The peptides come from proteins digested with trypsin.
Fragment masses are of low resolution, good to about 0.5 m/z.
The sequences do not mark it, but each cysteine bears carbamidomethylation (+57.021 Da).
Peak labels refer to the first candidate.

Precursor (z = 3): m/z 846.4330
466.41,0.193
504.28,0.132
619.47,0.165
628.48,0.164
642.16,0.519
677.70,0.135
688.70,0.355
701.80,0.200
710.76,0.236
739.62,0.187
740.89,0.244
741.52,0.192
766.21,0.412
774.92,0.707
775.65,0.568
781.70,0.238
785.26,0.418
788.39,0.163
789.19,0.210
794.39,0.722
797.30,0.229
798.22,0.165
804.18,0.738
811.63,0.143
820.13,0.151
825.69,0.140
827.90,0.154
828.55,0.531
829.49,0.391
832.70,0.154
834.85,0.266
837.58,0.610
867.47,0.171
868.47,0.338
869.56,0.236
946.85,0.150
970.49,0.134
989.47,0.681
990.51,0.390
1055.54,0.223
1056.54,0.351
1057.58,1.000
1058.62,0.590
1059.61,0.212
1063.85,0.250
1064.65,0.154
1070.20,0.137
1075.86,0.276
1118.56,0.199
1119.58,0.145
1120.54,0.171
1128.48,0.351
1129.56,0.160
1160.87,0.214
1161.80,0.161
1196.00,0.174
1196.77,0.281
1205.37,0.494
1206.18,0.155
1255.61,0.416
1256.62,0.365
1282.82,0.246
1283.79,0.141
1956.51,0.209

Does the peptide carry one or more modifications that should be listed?
No, none to report.

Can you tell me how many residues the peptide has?
Peptide length = 23 residues.

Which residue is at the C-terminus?
Lysine, K.

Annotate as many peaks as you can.
y10: 1057.58
y12 +PK: 1282.82
y12(2+): 642.16
y13(2+) +H: 710.76
y14(2+) +E: 774.92
y15(2+) +D: 832.70
y17(2+) +EV: 946.85
y19(2+) +SF: 1063.85
y20(2+) +E: 1128.48
y22(2+) +GP: 1205.37
y22(3+): 804.18
b9: 989.47
b10 +E: 1118.56
b11 +H: 1255.61
b11(2+): 628.48
b13(2+) +PK: 740.89
b19(2+): 1075.86
b21(2+) +GL: 1160.87
b11-H2O(2+): 619.47
b22(2+) or y22-H2O(2+): 1196.00
b9 iso1: 990.51
y10 iso1: 1058.62
b10 iso1: 1119.58
b11 iso1: 1256.62
y12 iso1: 1283.79

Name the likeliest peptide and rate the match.
KGPESFEVDEHPKPQTTLEGLAK, high

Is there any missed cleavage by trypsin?
Missed sites: 1, after K1.